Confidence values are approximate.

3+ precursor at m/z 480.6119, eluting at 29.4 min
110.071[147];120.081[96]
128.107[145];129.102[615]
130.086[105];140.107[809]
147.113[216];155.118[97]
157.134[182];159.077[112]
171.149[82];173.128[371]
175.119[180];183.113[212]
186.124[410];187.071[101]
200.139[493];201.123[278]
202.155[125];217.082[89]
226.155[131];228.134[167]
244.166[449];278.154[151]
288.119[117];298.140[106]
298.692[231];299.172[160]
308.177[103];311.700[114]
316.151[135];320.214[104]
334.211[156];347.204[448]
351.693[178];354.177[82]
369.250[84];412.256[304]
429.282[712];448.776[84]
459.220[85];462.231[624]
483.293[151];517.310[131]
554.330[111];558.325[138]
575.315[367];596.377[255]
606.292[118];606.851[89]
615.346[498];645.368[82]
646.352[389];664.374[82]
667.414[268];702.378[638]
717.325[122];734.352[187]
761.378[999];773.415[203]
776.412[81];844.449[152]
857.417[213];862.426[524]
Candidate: LNK(prop)K(prop)AASGEGKPK - probable
Mods: propionylation on K3 and propionylation on K4
Share of listed intensity explained: 42%
Backbone bonds with an ion: 10 of 12
Taxon: Homo sapiens
Neutral mass: 1438.814 Da
Labelled peaks:
y1: 147.113
y2: 244.166
y4: 429.282
y5: 558.325
y6: 615.346
y6^2: 308.177
y7: 702.378
y7^2: 351.693
y8: 773.415
y9: 844.449
y11^2: 606.851
b2: 228.134
b3: 412.256
b4: 596.377
b4^2: 298.692
b5: 667.414
b5^2: 334.211
y1-18: 129.102
y1-17: 130.086
y2-18: 226.155
y6-18^2: 299.172
a2: 200.139
int NK(prop)K(prop): 483.293
int NK(prop)K(prop)A: 554.330

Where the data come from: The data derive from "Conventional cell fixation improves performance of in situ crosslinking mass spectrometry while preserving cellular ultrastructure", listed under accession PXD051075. Organisms in this study: Escherichia coli and Homo sapiens. Conditions of this sample: strain: A549; material: cells; treatment: no fixation; dose: 1 mM labeling reagent; time: 30 min labeling; medium: Ham's F-12K with 10% FBS. Proteolysis was carried out with trypsin. Fragmentation was carried out by HCD, with Orbitrap Eclipse as the instrument.